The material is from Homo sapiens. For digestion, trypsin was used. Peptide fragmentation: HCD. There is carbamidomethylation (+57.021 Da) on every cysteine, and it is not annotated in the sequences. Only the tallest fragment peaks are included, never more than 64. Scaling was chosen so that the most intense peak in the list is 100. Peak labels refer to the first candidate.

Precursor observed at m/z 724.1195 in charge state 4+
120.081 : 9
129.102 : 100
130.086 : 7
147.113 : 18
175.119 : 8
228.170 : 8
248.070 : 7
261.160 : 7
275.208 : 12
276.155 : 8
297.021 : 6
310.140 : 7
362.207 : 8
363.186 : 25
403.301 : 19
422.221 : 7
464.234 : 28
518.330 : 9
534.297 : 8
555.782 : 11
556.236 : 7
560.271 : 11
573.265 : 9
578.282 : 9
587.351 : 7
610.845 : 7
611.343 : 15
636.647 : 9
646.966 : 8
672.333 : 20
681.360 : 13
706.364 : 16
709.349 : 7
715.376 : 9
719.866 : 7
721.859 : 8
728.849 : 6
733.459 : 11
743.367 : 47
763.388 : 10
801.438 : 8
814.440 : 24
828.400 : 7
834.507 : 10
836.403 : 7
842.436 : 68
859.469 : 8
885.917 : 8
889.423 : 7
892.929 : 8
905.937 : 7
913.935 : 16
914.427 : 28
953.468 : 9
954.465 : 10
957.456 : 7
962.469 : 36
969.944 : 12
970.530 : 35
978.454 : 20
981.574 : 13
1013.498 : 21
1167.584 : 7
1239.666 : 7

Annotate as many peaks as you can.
[(120.081, "imm F"), (129.102, "y1-18"), (130.086, "y1-17"), (147.113, "y1"), (228.170, "int(VK)"), (275.208, "y2"), (363.186, "b7-18^2"), (403.301, "y3"), (518.330, "y4"), (534.297, "b10^2"), (556.236, "b5-17"), (573.265, "b5"), (672.333, "b6"), (706.364, "b13^2"), (715.376, "a7"), (719.866, "precursor-17^4"), (733.459, "y6"), (743.367, "b7"), (763.388, "b14^2"), (814.440, "a8"), (834.507, "y7"), (842.436, "b8"), (913.935, "y15^2"), (953.468, "y16-18^2"), (962.469, "y16^2"), (970.530, "b9"), (981.574, "y8"), (1239.666, "y10")]

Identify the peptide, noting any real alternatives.
ADRETVAVKPTENNEEEFTSKDKKK, 99%

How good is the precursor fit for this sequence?
Theory gives m/z 724.1189; the error is then +0.8 ppm.